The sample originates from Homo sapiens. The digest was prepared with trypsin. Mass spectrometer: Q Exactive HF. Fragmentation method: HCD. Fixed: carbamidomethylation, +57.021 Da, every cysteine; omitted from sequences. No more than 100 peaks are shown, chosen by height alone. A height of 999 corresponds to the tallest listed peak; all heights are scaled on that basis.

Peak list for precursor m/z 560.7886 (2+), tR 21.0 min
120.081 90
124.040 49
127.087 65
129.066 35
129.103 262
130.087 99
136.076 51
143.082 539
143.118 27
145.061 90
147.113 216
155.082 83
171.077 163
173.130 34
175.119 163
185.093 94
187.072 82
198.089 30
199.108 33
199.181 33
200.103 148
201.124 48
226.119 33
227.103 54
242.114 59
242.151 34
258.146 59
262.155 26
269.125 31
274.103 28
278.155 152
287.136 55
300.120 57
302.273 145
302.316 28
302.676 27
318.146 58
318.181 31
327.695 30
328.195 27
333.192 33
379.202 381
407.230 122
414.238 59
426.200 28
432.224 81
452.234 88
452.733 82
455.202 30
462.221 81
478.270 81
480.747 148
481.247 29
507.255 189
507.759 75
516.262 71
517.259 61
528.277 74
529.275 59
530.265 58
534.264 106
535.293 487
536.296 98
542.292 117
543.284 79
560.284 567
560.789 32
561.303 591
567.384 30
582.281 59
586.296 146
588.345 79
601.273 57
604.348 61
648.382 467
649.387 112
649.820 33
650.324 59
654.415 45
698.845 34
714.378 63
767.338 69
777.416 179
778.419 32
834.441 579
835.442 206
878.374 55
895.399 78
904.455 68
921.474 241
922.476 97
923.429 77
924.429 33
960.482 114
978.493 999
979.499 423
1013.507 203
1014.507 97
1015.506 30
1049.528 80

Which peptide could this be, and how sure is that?
AAGSGELGVTMK
Probability correct: 99%

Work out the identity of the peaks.
147.113 is y1, 278.155 is y2, 379.202 is y3, 478.270 is y4, 535.293 is y5, 648.382 is y6, 777.416 is y7, 834.441 is y8, 921.474 is y9, 978.493 is y10, 1049.528 is y11, 143.082 is b2, 200.103 is b3, 287.136 is b4, 129.103 is y1-18, 130.087 is y1-17, 904.455 is y9-17, 452.234 is y9-18^2, 960.482 is y10-18, 480.747 is y10-18^2, 516.262 is y11-18^2, 269.125 is b4-18, 560.789 is p^2, 129.066 is int(AG), 145.061 is int(GS), 173.130 is int(VT-28), 187.072 is int(GE), 201.124 is int(VT), 258.146 is int(GVT), 274.103 is int(SGE), 452.733 is y9-18^2+i, 481.247 is y10-18^2+i, 536.296 is y5+i, 649.387 is y6+i, 778.419 is y7+i, 835.442 is y8+i, 922.476 is y9+i, 979.499 is y10+i

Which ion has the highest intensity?
At m/z 978.493 the ion is y10, which denotes the last 10 residues (GSGELGVTMK), charge 1+.

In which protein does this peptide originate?
Filamin-B (FLNB, O75369), residues 481 to 492.

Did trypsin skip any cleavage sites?
No missed sites.